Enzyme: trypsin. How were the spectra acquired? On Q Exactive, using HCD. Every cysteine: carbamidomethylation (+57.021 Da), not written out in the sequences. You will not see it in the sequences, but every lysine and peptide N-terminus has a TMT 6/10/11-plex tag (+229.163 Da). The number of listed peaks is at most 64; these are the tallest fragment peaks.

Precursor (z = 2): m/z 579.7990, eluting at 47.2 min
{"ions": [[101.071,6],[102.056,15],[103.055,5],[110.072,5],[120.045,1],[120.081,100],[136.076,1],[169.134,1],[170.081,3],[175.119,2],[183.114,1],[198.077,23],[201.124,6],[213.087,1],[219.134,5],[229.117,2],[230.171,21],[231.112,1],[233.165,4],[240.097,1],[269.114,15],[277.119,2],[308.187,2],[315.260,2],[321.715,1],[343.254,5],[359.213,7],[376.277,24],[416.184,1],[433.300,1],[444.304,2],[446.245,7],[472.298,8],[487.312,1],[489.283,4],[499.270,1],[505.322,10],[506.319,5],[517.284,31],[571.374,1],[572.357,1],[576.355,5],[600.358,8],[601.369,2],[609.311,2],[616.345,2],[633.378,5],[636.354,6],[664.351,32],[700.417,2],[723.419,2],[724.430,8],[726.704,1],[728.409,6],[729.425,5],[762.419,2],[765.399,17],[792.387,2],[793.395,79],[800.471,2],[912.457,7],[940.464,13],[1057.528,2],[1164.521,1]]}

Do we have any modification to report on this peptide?
No modifications to list.

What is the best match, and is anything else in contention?
ESAFEFLS
Reliability: 98%
Alternative assignments: -

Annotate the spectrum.
219.13 -> y2; 359.21 -> b1; 446.25 -> b2; 517.28 -> b3; 664.35 -> b4; 793.40 -> b5; 940.46 -> b6; 201.12 -> y2-H2O; 499.27 -> b3-H2O; 489.28 -> a3; 636.35 -> a4; 765.40 -> a5; 277.12 -> FE internal; 102.06 -> imm E; 120.08 -> imm F; 230.17 -> tag ion

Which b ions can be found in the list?
b1, b2, b3, b4, b5 and b6.

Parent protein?
Malate dehydrogenase, cytoplasmic (MDH1, P40925), residues 325 to 332.